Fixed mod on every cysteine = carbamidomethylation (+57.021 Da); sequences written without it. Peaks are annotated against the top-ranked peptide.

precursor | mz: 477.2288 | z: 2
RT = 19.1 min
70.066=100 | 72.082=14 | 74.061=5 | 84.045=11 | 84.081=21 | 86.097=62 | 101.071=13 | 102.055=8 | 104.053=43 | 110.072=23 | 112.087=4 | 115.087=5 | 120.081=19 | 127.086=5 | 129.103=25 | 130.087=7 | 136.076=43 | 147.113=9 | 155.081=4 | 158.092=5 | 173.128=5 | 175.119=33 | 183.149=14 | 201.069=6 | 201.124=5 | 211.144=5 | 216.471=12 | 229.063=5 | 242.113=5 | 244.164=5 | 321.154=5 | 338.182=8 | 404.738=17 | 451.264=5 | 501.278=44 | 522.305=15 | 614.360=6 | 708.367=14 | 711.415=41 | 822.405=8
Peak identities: 175.119 y1 +R; 338.182 y2 +Y; 451.264 y3 +I; 522.305 y4 +A; 708.367 y6 +GE; 822.405 y7 +N; 158.092 y1-NH3; 321.154 y2-NH3; 229.063 b2-NH3; 84.045 E-H2O immonium; 86.097 L/I immonium; 102.055 E immonium; 104.053 M immonium; 112.087 R-NH3 immonium; 136.076 Y immonium
Top candidate: MNGEAIYR
Confidence in the match: 99%
Alternatives: nothing close
Modified residues: none
Formula: C40H64N12O13S
Calculated monoisotopic mass: 952.4437 Da
Cleavages seen: 6 of 7
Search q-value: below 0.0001
From protein: alpha-L-fucosidase (A0A068Y6A2)
Protein positions: 355-362
Order not fixed by the main ion series: G3-E4

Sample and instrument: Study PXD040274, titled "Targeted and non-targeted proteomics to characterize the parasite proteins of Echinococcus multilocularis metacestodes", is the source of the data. The sample derives from Echinococcus multilocularis. The sample: material: metacestode vesicle tissue; method: nanoLC C18, Q Exactive, data-dependent label-free. The peptides result from digestion with trypsin. Fragmentation: HCD.